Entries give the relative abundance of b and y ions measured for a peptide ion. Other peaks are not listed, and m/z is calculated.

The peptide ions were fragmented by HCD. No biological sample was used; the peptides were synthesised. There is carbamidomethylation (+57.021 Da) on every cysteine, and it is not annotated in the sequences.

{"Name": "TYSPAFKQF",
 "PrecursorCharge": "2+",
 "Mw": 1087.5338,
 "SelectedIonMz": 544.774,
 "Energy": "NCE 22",
 "data": [[166.086, 97, "y1"], [265.118, 706, "b2"], [294.145, 31, "y2"], [320.676, 4, "y5 2+"], [352.150, 418, "b3"], [369.203, 197, "y6 2+"], [412.719, 461, "y7 2+"], [422.240, 61, "y3"], [449.203, 4, "b4"], [462.235, 37, "b8 2+"], [494.250, 25, "y8 2+"], [520.240, 19, "b5"], [569.308, 67, "y4"], [640.345, 59, "y5"], [667.309, 36, "b6"], [737.398, 811, "y6"], [795.404, 28, "b7"], [824.430, 1000, "y7"], [923.462, 72, "b8"], [987.493, 13, "y8"]]}

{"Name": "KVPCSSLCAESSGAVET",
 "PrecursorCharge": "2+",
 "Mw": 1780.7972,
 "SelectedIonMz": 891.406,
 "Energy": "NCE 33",
 "data": [[120.066, 565, "y1"], [228.171, 1000, "b2"], [249.108, 424, "y2"], [348.177, 273, "y3"], [466.720, 229, "b8 2+"], [485.254, 364, "b4"], [502.239, 364, "b9 2+"], [566.760, 899, "b10 2+"], [610.276, 534, "b11 2+"], [659.318, 283, "b6"], [682.303, 592, "b13 2+"], [717.821, 449, "b14 2+"], [772.402, 562, "b7"], [932.433, 632, "b8"], [1003.470, 658, "b9"], [1132.513, 766, "b10"], [1363.598, 328, "b13"], [1434.635, 479, "b14"]]}

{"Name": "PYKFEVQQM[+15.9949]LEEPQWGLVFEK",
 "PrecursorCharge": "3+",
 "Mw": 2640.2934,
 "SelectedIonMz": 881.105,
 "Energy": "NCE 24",
 "data": [[147.113, 79, "y1"], [261.123, 95, "b2"], [276.155, 86, "y2"], [389.218, 123, "b3"], [423.224, 307, "y3"], [446.732, 19, "b7 2+"], [503.771, 18, "y8 2+"], [510.761, 73, "b8 2+"], [522.292, 162, "y4"], [536.287, 47, "b4"], [552.298, 782, "y9 2+"], [584.279, 215, "b9 2+"], [616.819, 34, "y10 2+"], [635.376, 36, "y5"], [640.821, 177, "b10 2+"], [665.329, 114, "b5"], [692.398, 253, "y6"], [705.342, 304, "b11 2+"], [764.398, 249, "b6"], [769.863, 542, "b12 2+"], [811.400, 42, "y13 2+"], [818.390, 41, "b13 2+"], [875.429, 404, "y14 2+"], [878.477, 281, "y7"], [892.456, 168, "b7"], [939.459, 55, "y15 2+"], [975.459, 52, "b15 2+"], [988.993, 24, "y16 2+"], [1003.969, 30, "b16 2+"], [1006.536, 63, "y8"], [1020.515, 92, "b8"], [1060.511, 43, "b17 2+"], [1103.588, 1000, "y9"], [1110.046, 86, "b18 2+"], [1167.550, 48, "b9"], [1183.580, 27, "b19 2+"], [1232.631, 312, "y10"], [1272.628, 35, "y20 2+"], [1280.634, 32, "b10"], [1361.674, 187, "y11"], [1409.677, 66, "b11"], [1474.758, 112, "y12"], [1538.720, 179, "b12"], [1621.793, 31, "y13"]]}

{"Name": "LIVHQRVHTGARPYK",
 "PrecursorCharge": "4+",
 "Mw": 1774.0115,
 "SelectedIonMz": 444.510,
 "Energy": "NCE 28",
 "data": [[147.113, 23, "y1"], [227.175, 114, "b2"], [326.244, 5, "b3"], [395.560, 5, "y10 3+"], [396.722, 17, "y7 2+"], [407.229, 11, "y3"], [438.246, 60, "y11 3+"], [465.251, 17, "y8 2+"], [483.932, 396, "y12 3+"], [492.299, 6, "b8 2+"], [514.785, 9, "y9 2+"], [516.955, 1000, "y13 3+"], [543.643, 32, "b14 3+"], [554.650, 303, "y14 3+"], [592.836, 27, "y10 2+"], [656.865, 119, "y11 2+"], [691.389, 23, "y6"], [725.395, 52, "y12 2+"], [792.436, 27, "y7"]]}

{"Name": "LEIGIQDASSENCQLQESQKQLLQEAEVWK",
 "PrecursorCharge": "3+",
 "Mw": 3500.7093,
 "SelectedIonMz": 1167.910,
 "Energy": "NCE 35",
 "data": [[147.113, 157, "y1"], [243.134, 1000, "b2"], [333.192, 570, "y2"], [356.218, 44, "b3"], [413.239, 328, "b4"], [432.261, 207, "y3"], [526.324, 44, "b5"], [561.303, 115, "y4"], [632.340, 152, "y5"], [761.383, 125, "y6"], [889.441, 117, "y7"], [1002.525, 117, "y8"], [1115.609, 74, "y9"], [1243.668, 54, "y10"], [1371.763, 40, "y11"], [1499.822, 18, "y12"], [1586.854, 42, "y13"], [1715.896, 28, "y14"], [1957.039, 24, "y16"]]}

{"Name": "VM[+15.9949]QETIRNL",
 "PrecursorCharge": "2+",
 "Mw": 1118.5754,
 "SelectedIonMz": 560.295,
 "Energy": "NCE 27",
 "data": [[132.102, 8, "y1"], [246.145, 27, "y2"], [247.111, 336, "b2"], [375.170, 72, "b3"], [402.246, 157, "y3"], [437.243, 25, "y7 2+"], [437.726, 36, "b7 2+"], [494.748, 62, "b8 2+"], [504.212, 48, "b4"], [510.761, 280, "y8 2+"], [515.330, 89, "y4"], [605.260, 17, "b5"], [616.378, 250, "y5"], [718.344, 10, "b6"], [745.420, 279, "y6"], [873.479, 1000, "y7"], [988.488, 13, "b8"], [1020.514, 60, "y8"]]}

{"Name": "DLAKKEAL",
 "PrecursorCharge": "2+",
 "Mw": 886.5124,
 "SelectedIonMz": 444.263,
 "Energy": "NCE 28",
 "data": [[132.102, 343, "y1"], [203.139, 242, "y2"], [229.118, 846, "b2"], [294.689, 29, "y5 2+"], [300.155, 101, "b3"], [330.208, 614, "y6 2+"], [332.182, 15, "y3"], [343.198, 42, "b6 2+"], [378.716, 253, "b7 2+"], [386.750, 915, "y7 2+"], [428.250, 19, "b4"], [460.277, 317, "y4"], [556.345, 52, "b5"], [588.372, 373, "y5"], [659.409, 1000, "y6"], [685.388, 123, "b6"], [756.425, 123, "b7"], [772.493, 8, "y7"]]}

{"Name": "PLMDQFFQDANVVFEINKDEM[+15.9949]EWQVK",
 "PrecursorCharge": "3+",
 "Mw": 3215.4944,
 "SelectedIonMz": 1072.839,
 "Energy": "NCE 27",
 "data": [[147.113, 189, "y1"], [211.144, 1000, "b2"], [246.181, 144, "y2"], [342.185, 260, "b3"], [374.240, 204, "y3"], [457.212, 770, "b4"], [560.319, 218, "y4"], [585.270, 380, "b5"], [661.806, 161, "y10 2+"], [718.348, 67, "y11 2+"], [732.339, 364, "b6"], [782.869, 114, "y12 2+"], [856.403, 328, "y13 2+"], [879.407, 282, "b7"], [905.938, 231, "y14 2+"], [955.472, 63, "y15 2+"], [965.440, 145, "y7"], [1007.466, 185, "b8"], [1048.012, 242, "y17 2+"], [1069.025, 64, "b18 2+"], [1105.525, 264, "y18 2+"], [1122.492, 160, "b9"], [1169.555, 478, "y19 2+"], [1193.530, 73, "b10"], [1208.562, 94, "y9"], [1243.089, 908, "y20 2+"], [1307.573, 188, "b11"], [1316.623, 487, "y21 2+"], [1322.604, 277, "y10"], [1329.099, 98, "b22 2+"], [1380.652, 293, "y22 2+"], [1406.641, 200, "b12"], [1435.689, 116, "y11"], [1438.166, 281, "y23 2+"], [1486.167, 71, "b24 2+"], [1503.686, 185, "y24 2+"], [1505.709, 78, "b13"], [1564.731, 112, "y12"], [1711.800, 150, "y13"]]}

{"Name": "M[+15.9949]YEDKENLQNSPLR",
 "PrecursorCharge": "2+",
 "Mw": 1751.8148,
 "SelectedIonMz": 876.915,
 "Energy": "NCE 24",
 "data": [[175.119, 147, "y1"], [311.106, 434, "b2"], [385.256, 477, "y3"], [440.149, 217, "b3"], [472.288, 513, "y4"], [555.176, 868, "b4"], [586.331, 402, "y5"], [599.831, 600, "y10 2+"], [657.344, 225, "y11 2+"], [683.271, 164, "b5"], [714.389, 678, "y6"], [721.865, 243, "y12 2+"], [812.313, 187, "b6"], [827.473, 200, "y7"], [941.516, 836, "y8"], [1039.440, 375, "b8"], [1070.559, 1000, "y9"], [1198.654, 574, "y10"], [1313.681, 539, "y11"]]}

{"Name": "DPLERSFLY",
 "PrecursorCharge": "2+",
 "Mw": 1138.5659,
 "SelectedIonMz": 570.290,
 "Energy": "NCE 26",
 "data": [[182.081, 886, "y1"], [213.087, 164, "b2"], [295.165, 322, "y2"], [326.171, 112, "b3"], [349.677, 12, "b6 2+"], [423.211, 234, "b7 2+"], [442.234, 13, "y3"], [455.214, 55, "b4"], [464.250, 25, "y7 2+"], [479.753, 604, "b8 2+"], [512.777, 272, "y8 2+"], [529.266, 9, "y4"], [611.315, 71, "b5"], [685.367, 145, "y5"], [698.347, 78, "b6"], [814.409, 406, "y6"], [845.415, 810, "b7"], [927.493, 331, "y7"], [958.499, 1000, "b8"]]}

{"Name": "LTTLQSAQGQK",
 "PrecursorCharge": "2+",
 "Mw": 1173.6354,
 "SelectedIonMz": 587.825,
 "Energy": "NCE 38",
 "data": [[147.113, 213, "y1"], [215.139, 441, "b2"], [275.171, 71, "y2"], [316.187, 69, "b3"], [332.193, 503, "y3"], [373.693, 27, "y7 2+"], [429.271, 31, "b4"], [430.235, 38, "y8 2+"], [460.251, 278, "y4"], [531.283, 326, "y10 2+"], [531.289, 326, "y5"], [618.321, 1000, "y6"], [746.379, 572, "y7"], [859.463, 368, "y8"], [960.511, 391, "y9"], [1061.559, 105, "y10"]]}

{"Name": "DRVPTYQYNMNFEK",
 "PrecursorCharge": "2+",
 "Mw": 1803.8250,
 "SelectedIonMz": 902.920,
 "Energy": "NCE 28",
 "data": [[147.113, 256, "y1"], [276.155, 245, "y2"], [371.204, 360, "b3"], [423.224, 208, "y3"], [634.790, 132, "b10 2+"], [668.307, 149, "y5"], [669.295, 160, "y10 2+"], [765.346, 365, "b12 2+"], [782.350, 121, "y6"], [845.406, 1000, "y13 2+"], [860.426, 329, "b7"], [945.413, 153, "y7"], [1023.489, 179, "b8"], [1137.532, 269, "b9"], [1268.573, 141, "b10"], [1382.616, 412, "b11"], [1434.636, 264, "y11"], [1658.727, 236, "b13"]]}

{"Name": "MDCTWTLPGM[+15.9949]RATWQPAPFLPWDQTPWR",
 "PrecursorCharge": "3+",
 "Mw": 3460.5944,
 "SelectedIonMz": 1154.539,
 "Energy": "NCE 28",
 "data": [[175.119, 122, "y1"], [247.075, 103, "b2"], [407.105, 139, "b3"], [458.251, 140, "y3"], [508.153, 86, "b4"], [543.262, 130, "y8 2+"], [559.299, 59, "y4"], [599.804, 45, "y9 2+"], [687.357, 423, "y5"], [694.232, 35, "b5"], [721.864, 129, "y11 2+"], [757.383, 31, "y12 2+"], [795.280, 51, "b6"], [802.384, 72, "y6"], [805.909, 36, "y13 2+"], [862.373, 44, "b14 2+"], [908.364, 30, "b7"], [988.464, 80, "y7"], [1013.502, 17, "y16 2+"], [1085.516, 1000, "y8"], [1127.071, 23, "y18 2+"], [1198.600, 126, "y9"], [1200.589, 31, "y19 2+"], [1277.626, 361, "y21 2+"], [1334.168, 49, "y22 2+"], [1345.669, 73, "y10"], [1442.722, 459, "y11"], [1477.732, 28, "y24 2+"], [1513.759, 50, "y12"], [1610.811, 315, "y13"], [1851.797, 35, "b15"]]}

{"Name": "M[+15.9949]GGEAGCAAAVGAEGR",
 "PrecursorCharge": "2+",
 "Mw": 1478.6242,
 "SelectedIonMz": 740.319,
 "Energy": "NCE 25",
 "data": [[175.119, 27, "y1"], [205.064, 197, "b2"], [232.140, 175, "y2"], [262.086, 104, "b3"], [361.183, 146, "y3"], [391.128, 340, "b4"], [432.220, 104, "y4"], [462.165, 315, "b5"], [489.242, 1000, "y5"], [509.740, 7, "y11 2+"], [519.187, 84, "b6"], [545.259, 20, "y12 2+"], [588.310, 428, "y6"], [638.291, 62, "y14 2+"], [659.347, 500, "y7"], [666.802, 8, "y15 2+"], [679.217, 104, "b7"], [730.384, 479, "y8"], [750.255, 143, "b8"], [801.421, 458, "y9"], [821.292, 176, "b9"], [892.329, 201, "b10"], [961.452, 304, "y10"], [991.397, 333, "b11"], [1018.473, 973, "y11"], [1048.419, 39, "b12"], [1089.511, 623, "y12"], [1119.456, 34, "b13"], [1218.553, 115, "y13"], [1248.498, 52, "b14"], [1275.575, 66, "y14"], [1332.596, 60, "y15"]]}